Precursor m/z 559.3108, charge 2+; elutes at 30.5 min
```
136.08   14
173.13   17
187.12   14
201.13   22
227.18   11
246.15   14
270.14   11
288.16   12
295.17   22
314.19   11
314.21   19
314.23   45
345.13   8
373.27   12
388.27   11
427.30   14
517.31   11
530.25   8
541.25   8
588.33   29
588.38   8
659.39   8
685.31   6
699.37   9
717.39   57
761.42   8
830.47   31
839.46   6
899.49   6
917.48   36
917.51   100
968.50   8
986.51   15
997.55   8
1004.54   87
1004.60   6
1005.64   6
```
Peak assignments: 388.27 = y3, 517.31 = y4, 588.33 = y5, 717.39 = y6, 830.47 = y7, 917.48 = y8, 1004.54 = y9, 201.13 = b2, 288.16 = b3, 699.37 = y6-H2O, 899.49 = y8-H2O, 986.51 = y9-H2O, 270.14 = b3-H2O, 173.13 = a2
First choice: ISSLEAELQK
Reliability: firm, 99%
Alternatives: none found
Formula: C48H84N12O18
Calculated monoisotopic mass: 1116.6027 Da
Precursor error: +3.9 ppm
Intensity explained: 49%
Order taken from the database: L8-K10

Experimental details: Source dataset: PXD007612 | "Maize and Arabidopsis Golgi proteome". Organisms in this study: Arabidopsis thaliana and Zea mays. Protease: trypsin. The instrument was TripleTOF 5600.